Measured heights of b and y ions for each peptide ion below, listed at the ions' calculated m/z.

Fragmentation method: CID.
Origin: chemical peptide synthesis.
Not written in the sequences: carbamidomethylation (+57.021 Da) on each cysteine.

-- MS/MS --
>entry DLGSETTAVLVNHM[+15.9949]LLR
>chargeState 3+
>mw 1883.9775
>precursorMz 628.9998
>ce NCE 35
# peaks
'201.147','0.070'[y3^2]  '229.118','0.051'[b2]
'286.140','0.012'[b3]  '288.203','0.001'[y2]
'373.172','0.010'[b4]  '400.216','0.001'[y6^2]
'401.287','0.001'[y3]  '449.750','0.007'[y7^2]
'502.214','0.006'[b5]  '506.292','0.008'[y8^2]
'548.323','0.002'[y4]  '555.826','0.012'[y9^2]
'591.345','0.023'[y10^2]  '603.262','0.007'[b6]
'641.869','0.025'[y11^2]  '669.338','0.006'[b13^2]
'685.381','0.002'[y5]  '692.392','0.079'[y12^2]
'704.310','0.003'[b7]  '742.856','0.002'[b14^2]
'756.914','0.094'[y13^2]  '775.347','0.003'[b8]
'799.398','0.001'[b15^2]  '799.424','0.001'[y6]
'800.430','0.085'[y14^2]  '828.941','1.000'[y15^2]
'855.940','0.001'[b16^2]  '874.415','0.001'[b9]
'885.483','0.004'[y16^2]  '898.493','0.001'[y7]
'987.499','0.001'[b10]  '1011.577','0.001'[y8]
'1086.568','0.001'[b11]  '1110.645','0.001'[y9]

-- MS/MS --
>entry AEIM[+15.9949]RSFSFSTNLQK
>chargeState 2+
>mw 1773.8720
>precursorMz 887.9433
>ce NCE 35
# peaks
'275.171','0.053'[y2]  '314.171','0.011'[b3]
'388.255','0.151'[y3]  '419.227','0.012'[y7^2]
'426.208','0.022'[b7^2]  '461.206','0.042'[b4]
'502.298','0.120'[y4]  '536.277','0.021'[y9^2]
'543.258','0.039'[b9^2]  '586.774','0.073'[b10^2]
'603.346','0.119'[y5]  '617.308','0.109'[b5]
'637.298','0.062'[b11^2]  '690.378','0.396'[y6]
'694.319','0.154'[b12^2]  '704.340','0.123'[b6]
'731.361','0.095'[y12^2]  '750.861','0.366'[b13^2]
'787.903','1.000'[y13^2]  '814.891','0.116'[b14^2]
'837.446','0.314'[y7]  '851.408','0.691'[b7]
'852.425','0.262'[y14^2]  '924.479','0.268'[y8]
'938.440','0.258'[b8]  '1071.547','0.093'[y9]
'1085.508','0.775'[b9]  '1158.579','0.201'[y10]
'1172.541','0.266'[b10]  '1273.588','0.180'[b11]
'1314.680','0.033'[y11]  '1387.631','0.202'[b12]
'1461.715','0.011'[y12]  '1500.715','0.417'[b13]
'1574.800','0.009'[y13]  '1628.774','0.282'[b14]

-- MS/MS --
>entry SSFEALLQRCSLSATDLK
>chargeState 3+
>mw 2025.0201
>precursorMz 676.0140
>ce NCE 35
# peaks
'260.197','0.061'[y2]  '274.158','0.025'[y5^2]
'322.140','0.021'[b3]  '374.216','0.031'[y7^2]
'375.224','0.048'[y3]  '417.732','0.058'[y8^2]
'451.182','0.054'[b4]  '476.271','0.077'[y4]
'497.747','0.074'[y9^2]  '516.777','0.206'[b9^2]
'522.219','0.106'[b5]  '547.309','0.220'[y5]
'596.793','0.125'[b10^2]  '634.341','0.687'[y6]
'635.304','0.255'[b6]  '639.827','1.000'[y11^2]
'640.309','1.000'[b11^2]  '696.369','0.588'[y12^2]
'696.851','0.588'[b12^2]  '740.367','0.160'[b13^2]
'747.425','0.203'[y7]  '748.388','0.185'[b7]
'752.911','0.215'[y13^2]  '775.885','0.104'[b14^2]
'788.430','0.431'[y14^2]  '826.409','0.138'[b15^2]
'834.457','0.218'[y8]  '852.951','0.165'[y15^2]
'876.446','0.234'[b8]  '883.923','0.141'[b16^2]
'926.485','0.415'[y16^2]  '940.465','0.095'[b17^2]
'970.001','0.040'[y17^2]  '994.487','0.174'[y9]
'1032.547','0.055'[b9]  '1150.589','0.009'[y10]
'1192.578','0.005'[b10]  '1278.647','0.007'[y11]
'1279.610','0.008'[b11]  '1392.694','0.006'[b12]

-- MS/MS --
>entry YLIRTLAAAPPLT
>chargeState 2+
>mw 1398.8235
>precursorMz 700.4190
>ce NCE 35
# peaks
'233.150','0.001'[y2]  '277.155','0.002'[b2]
'330.202','0.029'[y3]  '390.239','0.001'[b3]
'427.255','0.872'[y4]  '487.295','0.004'[b9^2]
'498.292','0.169'[y5]  '535.821','0.016'[b10^2]
'546.340','0.014'[b4]  '562.345','0.003'[y11^2]
'569.329','0.037'[y6]  '584.348','0.023'[b11^2]
'618.887','0.002'[y12^2]  '640.890','0.157'[b12^2]
'647.388','0.006'[b5]  '753.451','0.003'[y8]
'760.472','0.051'[b6]  '831.509','0.075'[b7]
'854.498','0.010'[y9]  '902.546','0.230'[b8]
'973.583','1.000'[b9]  '1010.599','0.006'[y10]
'1070.636','0.012'[b10]  '1123.683','0.005'[y11]
'1167.688','0.001'[b11]  '1280.772','0.001'[b12]

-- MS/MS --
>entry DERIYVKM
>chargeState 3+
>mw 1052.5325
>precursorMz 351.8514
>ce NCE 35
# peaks
'150.058','0.144'[y1]  '189.114','0.019'[y3^2]
'201.093','0.064'[b3^2]  '245.077','0.178'[b2]
'257.635','0.076'[b4^2]  '270.646','0.297'[y4^2]
'278.153','0.142'[y2]  '327.188','0.091'[y5^2]
'339.166','0.200'[b5^2]  '377.222','0.789'[y3]
'388.701','0.023'[b6^2]  '401.178','0.237'[b3]
'405.239','1.000'[y6^2]  '452.748','0.053'[b7^2]
'469.760','0.109'[y7^2]  '514.262','0.305'[b4]
'540.285','0.553'[y4]  '653.369','0.021'[y5]
'677.325','0.032'[b5]  '776.394','0.018'[b6]

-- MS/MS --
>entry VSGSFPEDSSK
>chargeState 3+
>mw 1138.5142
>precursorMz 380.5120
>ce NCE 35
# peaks
'147.113','0.047'[y1]  '161.092','0.001'[y3^2]
'187.108','0.034'[b2]  '234.145','0.035'[y2]
'244.129','0.014'[b3]  '283.127','0.032'[y5^2]
'321.177','0.032'[y3]  '331.653','1.000'[y6^2]
'405.187','0.020'[y7^2]  '436.204','0.153'[y4]
'477.214','0.056'[y9^2]  '478.230','0.292'[b5]
'520.730','0.093'[y10^2]  '565.246','0.112'[y5]
'575.282','0.035'[b6]  '662.299','0.110'[y6]
'809.368','0.002'[y7]

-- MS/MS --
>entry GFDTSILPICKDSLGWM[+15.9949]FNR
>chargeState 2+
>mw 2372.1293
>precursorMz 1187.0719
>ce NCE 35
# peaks
'421.172','0.021'[b4]  '436.230','0.019'[y3]
'508.204','0.017'[b5]  '583.266','0.038'[y4]
'621.288','0.055'[b6]  '635.306','0.003'[y10^2]
'674.334','0.003'[b12^2]  '715.321','0.041'[y11^2]
'734.372','0.074'[b7]  '769.345','0.023'[y5]
'771.863','0.010'[y12^2]  '774.392','0.004'[b14^2]
'820.390','0.174'[y13^2]  '826.366','0.090'[y6]
'831.425','0.015'[b8]  '876.932','0.216'[y14^2]
'895.943','0.022'[b16^2]  '933.474','0.037'[y15^2]
'939.451','0.042'[y7]  '944.509','0.051'[b9]
'969.460','0.013'[b17^2]  '1026.483','0.314'[y8]
'1027.514','0.556'[y17^2]  '1042.995','0.008'[b18^2]
'1104.539','0.023'[b10]  '1141.510','0.138'[y9]
'1158.561','0.020'[y19^2]  '1232.634','0.010'[b11]
'1269.604','0.062'[y10]  '1347.661','0.214'[b12]
'1429.635','0.139'[y11]  '1434.693','0.019'[b13]
'1542.719','0.032'[y12]  '1547.777','0.066'[b14]
'1604.799','0.022'[b15]  '1639.772','1.000'[y13]
'1752.856','0.162'[y14]  '1790.878','0.046'[b16]
'1865.940','0.015'[y15]  '1937.914','0.009'[b17]
'1952.972','0.007'[y16]

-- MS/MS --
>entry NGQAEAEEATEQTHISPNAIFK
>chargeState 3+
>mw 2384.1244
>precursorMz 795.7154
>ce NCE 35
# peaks
'294.181','0.035'[y2]  '300.130','0.229'[b3]
'345.203','0.001'[y6^2]  '371.167','0.179'[b4]
'407.265','0.010'[y3]  '445.261','0.002'[y8^2]
'478.302','0.005'[y4]  '500.210','0.116'[b5]
'513.790','0.052'[y9^2]  '564.314','0.057'[y10^2]
'571.247','0.078'[b6]  '628.343','0.117'[y11^2]
'689.398','0.107'[y6]  '700.290','0.062'[b7]
'743.388','0.567'[y13^2]  '748.816','0.028'[b14^2]
'776.430','0.235'[y7]  '778.907','1.000'[y14^2]
'829.332','0.044'[b8]  '848.874','0.015'[b16^2]
'889.514','0.102'[y8]  '897.400','0.010'[b17^2]
'900.369','0.082'[b9]  '954.422','0.009'[b18^2]
'989.940','0.039'[b19^2]  '1001.417','0.049'[b10]
'1026.573','0.081'[y9]  '1046.483','0.036'[b20^2]
'1127.621','0.034'[y10]  '1130.460','0.038'[b11]
'1255.679','0.018'[y11]  '1258.518','0.015'[b12]
'1359.566','0.009'[b13]  '1384.722','0.005'[y12]
'1485.770','0.005'[y13]  '1496.625','0.002'[b14]
'1556.807','0.003'[y14]  '1685.849','0.001'[y15]
'1696.741','0.001'[b16]

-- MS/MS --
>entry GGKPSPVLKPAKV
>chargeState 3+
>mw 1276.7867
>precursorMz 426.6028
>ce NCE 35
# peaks
'207.639','0.002'[y4^2]  '214.119','0.003'[b5^2]
'243.145','0.063'[b3]  '246.181','0.026'[y2]
'262.645','0.104'[b6^2]  '271.687','0.014'[y5^2]
'312.179','0.031'[b7^2]  '317.218','0.006'[y3]
'328.229','0.034'[y6^2]  '340.198','0.011'[b4]
'368.721','0.021'[b8^2]  '377.763','0.006'[y7^2]
'414.271','0.408'[y4]  '426.289','0.001'[y8^2]
'432.769','0.002'[b9^2]  '469.805','0.039'[y9^2]
'481.295','0.009'[b10^2]  '518.332','1.000'[y10^2]
'524.283','0.051'[b6]  '542.366','0.117'[y5]
'580.861','0.528'[b12^2]  '610.890','0.002'[y12^2]
'623.351','0.143'[b7]  '655.450','0.156'[y6]
'736.435','0.123'[b8]  '754.519','0.021'[y7]
'851.571','0.052'[y8]  '864.530','0.022'[b9]
'938.603','0.002'[y9]  '961.583','0.001'[b10]
'1032.620','0.004'[b11]  '1035.656','0.001'[y10]

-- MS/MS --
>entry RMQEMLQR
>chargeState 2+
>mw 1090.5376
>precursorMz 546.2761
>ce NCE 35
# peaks
'175.119','0.478'[y1]  '273.129','0.035'[b4^2]
'274.155','0.007'[y4^2]  '288.149','0.106'[b2]
'303.178','0.082'[y2]  '338.649','0.015'[b5^2]
'338.676','0.015'[y5^2]  '395.191','0.030'[b6^2]
'402.705','0.034'[y6^2]  '416.207','0.391'[b3]
'416.262','0.391'[y3]  '459.220','0.021'[b7^2]
'468.225','0.028'[y7^2]  '547.302','0.009'[y4]
'676.291','0.863'[b5]  '676.345','0.863'[y5]
'789.375','0.865'[b6]  '804.403','0.380'[y6]
'917.433','1.000'[b7]  '935.444','0.723'[y7]

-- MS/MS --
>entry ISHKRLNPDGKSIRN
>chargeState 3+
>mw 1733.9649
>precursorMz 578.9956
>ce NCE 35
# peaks
'201.123','0.020'[b2]  '245.143','0.016'[y4^2]
'337.701','0.586'[y6^2]  '368.235','0.097'[b6^2]
'395.214','0.033'[y7^2]  '425.256','0.338'[b7^2]
'443.741','0.232'[y8^2]  '466.277','0.116'[b4]
'473.783','0.099'[b8^2]  '489.278','0.631'[y4]
'500.762','0.174'[y9^2]  '531.296','1.000'[b9^2]
'617.373','0.043'[y5]  '622.378','0.029'[b5]
'623.854','0.266'[b11^2]  '635.355','0.169'[y11^2]
'674.394','0.586'[y6]  '699.402','0.487'[y12^2]
'767.932','0.297'[y13^2]  '789.421','0.120'[y7]
'801.963','0.116'[b14^2]  '849.505','0.244'[b7]
'886.474','0.238'[y8]  '1061.585','0.355'[b9]